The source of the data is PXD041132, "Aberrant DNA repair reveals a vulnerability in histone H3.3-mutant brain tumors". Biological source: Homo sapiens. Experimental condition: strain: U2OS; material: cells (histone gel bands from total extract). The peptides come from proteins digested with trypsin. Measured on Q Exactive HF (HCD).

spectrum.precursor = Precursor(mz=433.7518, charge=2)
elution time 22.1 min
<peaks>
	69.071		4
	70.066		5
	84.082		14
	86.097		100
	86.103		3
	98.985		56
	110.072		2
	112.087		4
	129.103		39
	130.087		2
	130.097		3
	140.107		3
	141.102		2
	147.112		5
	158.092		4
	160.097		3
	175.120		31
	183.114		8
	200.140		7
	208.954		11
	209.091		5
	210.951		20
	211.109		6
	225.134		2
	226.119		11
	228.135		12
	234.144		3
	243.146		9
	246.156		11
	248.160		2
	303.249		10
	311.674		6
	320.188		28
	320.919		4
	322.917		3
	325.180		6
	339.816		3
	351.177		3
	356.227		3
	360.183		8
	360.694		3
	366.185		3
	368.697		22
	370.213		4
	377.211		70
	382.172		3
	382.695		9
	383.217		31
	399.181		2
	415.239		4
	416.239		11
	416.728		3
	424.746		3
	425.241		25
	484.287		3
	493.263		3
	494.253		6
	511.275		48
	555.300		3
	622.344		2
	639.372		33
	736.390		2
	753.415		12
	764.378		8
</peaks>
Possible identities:
1. INKQHAR | 0.99
Modifications: none; Molecular formula: C36H63N15O10; Monoisotopic mass: 865.4882 Da; Error: +0.9 ppm; Explained intensity: 64%; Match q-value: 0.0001; Protein: Histone acetyltransferase type B catalytic subunit (HAT1, O14929); Protein positions: 323-329; Order not fixed by the main ion series: none
Ion assignments:
| m/z | ion |
|---|---|
| 84.082 | imm K-NH3 |
| 86.097 | imm L/I |
| 110.072 | imm H |
| 112.087 | imm R-NH3 |
| 158.092 | y1-NH3 |
| 175.120 | y1 |
| 200.140 | a2 |
| 211.109 | b2-NH3 |
| 228.135 | b2 |
| 243.146 | NK internal |
| 246.156 | y2 |
| 311.674 | y5-NH3++ |
| 320.188 | y5++ |
| 356.227 | b3 |
| 368.697 | y6-NH3++ |
| 377.211 | y6++ |
| 383.217 | y3 |
| 424.746 | precursor-H2O++ |
| 425.241 | precursor-NH3++ |
| 484.287 | b4 |
| 493.263 | y4-H2O |
| 494.253 | y4-NH3 |
| 511.275 | y4 |
| 622.344 | y5-NH3 |
| 639.372 | y5 |
| 736.390 | y6-NH3 |
| 753.415 | y6 |